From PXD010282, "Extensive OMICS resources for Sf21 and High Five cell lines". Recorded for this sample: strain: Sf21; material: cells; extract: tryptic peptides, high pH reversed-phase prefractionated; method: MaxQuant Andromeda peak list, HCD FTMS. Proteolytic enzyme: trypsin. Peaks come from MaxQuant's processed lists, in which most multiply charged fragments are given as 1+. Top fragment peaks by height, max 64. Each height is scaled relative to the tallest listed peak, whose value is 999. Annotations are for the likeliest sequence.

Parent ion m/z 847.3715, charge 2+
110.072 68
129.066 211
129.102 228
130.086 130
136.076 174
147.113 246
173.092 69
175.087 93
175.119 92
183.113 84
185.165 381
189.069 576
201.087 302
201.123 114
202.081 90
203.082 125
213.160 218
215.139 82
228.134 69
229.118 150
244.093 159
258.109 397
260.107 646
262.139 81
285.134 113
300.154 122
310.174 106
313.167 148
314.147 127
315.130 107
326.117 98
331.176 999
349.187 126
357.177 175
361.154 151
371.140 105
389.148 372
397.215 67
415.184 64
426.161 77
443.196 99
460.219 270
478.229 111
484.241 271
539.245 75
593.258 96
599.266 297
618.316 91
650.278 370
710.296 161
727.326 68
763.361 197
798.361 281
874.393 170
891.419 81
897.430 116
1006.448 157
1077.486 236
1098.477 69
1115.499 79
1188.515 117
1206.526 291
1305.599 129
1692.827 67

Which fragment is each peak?
129.102 -> y(1)-H2O; 130.086 -> y(1)-NH3; 147.113 -> y(1); 189.069 -> b(2); 258.109 -> GAE internal; 260.107 -> b(3); 300.154 -> AEV internal; 315.130 -> ADQ internal; 331.176 -> y(2)-H2O; 349.187 -> y(2); 357.177 -> DQL internal; 361.154 -> a(4); 371.140 -> b(4)-H2O; 389.148 -> b(4); 415.184 -> VEAD internal; 460.219 -> y(3)-H2O; 478.229 -> y(3); 539.245 -> y(9) 2+; 593.258 -> y(4); 650.278 -> y(5); 763.361 -> y(6); 874.393 -> y(7)-NH3; 891.419 -> y(7); 1006.448 -> y(8); 1077.486 -> y(9); 1188.515 -> y(10)-H2O; 1206.526 -> y(10); 1305.599 -> y(11)

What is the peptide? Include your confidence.
MGAEVEADQLGDEW(+15.99)K (prob. 90%)